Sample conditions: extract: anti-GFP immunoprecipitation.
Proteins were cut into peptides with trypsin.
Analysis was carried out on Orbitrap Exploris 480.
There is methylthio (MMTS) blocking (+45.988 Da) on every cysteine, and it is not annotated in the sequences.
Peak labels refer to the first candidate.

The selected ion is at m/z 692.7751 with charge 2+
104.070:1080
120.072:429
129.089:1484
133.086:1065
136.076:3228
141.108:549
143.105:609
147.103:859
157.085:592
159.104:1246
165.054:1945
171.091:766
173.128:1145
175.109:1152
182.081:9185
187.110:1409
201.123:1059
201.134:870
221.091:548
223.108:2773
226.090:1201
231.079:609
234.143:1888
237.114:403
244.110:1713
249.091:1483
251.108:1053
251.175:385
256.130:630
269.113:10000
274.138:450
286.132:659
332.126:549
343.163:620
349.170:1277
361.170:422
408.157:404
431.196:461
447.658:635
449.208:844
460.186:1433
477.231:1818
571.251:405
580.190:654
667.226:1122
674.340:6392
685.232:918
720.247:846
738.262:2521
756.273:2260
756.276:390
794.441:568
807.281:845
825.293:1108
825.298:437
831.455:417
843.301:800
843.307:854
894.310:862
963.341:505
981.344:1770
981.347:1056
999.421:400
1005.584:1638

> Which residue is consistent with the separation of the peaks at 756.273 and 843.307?
The step is 87.034; serine (S) has residue mass 87.032 and matches it.

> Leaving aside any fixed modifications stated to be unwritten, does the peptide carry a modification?
Yes, oxidation on M3.

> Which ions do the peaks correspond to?
- 182.081: y1 +Y
- 269.113: y2 +S
- 201.123: b2 +VT
- 449.208: b4 +M[+15.9949]T
- 685.232: b6 +CS
- 756.273: b7 +A
- 843.307: b8 +S
- 431.196: b4-H2O
- 580.190: b5-H2O
- 667.226: b6-H2O
- 738.262: b7-H2O
- 825.293: b8-H2O
- 173.128: a2
- 231.079: int TM[+15.9949]-H2O
- 249.091: int TM[+15.9949]
- 256.130: int SSV-H2O
- 274.138: int SSV
- 361.170: int SSSV
- 136.076: immonium Y

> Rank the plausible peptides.
VTM[+15.9949]TCSASSSVSY (almost certain, 99%)

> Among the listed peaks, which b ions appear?
b2, b4, b6, b7 and b8.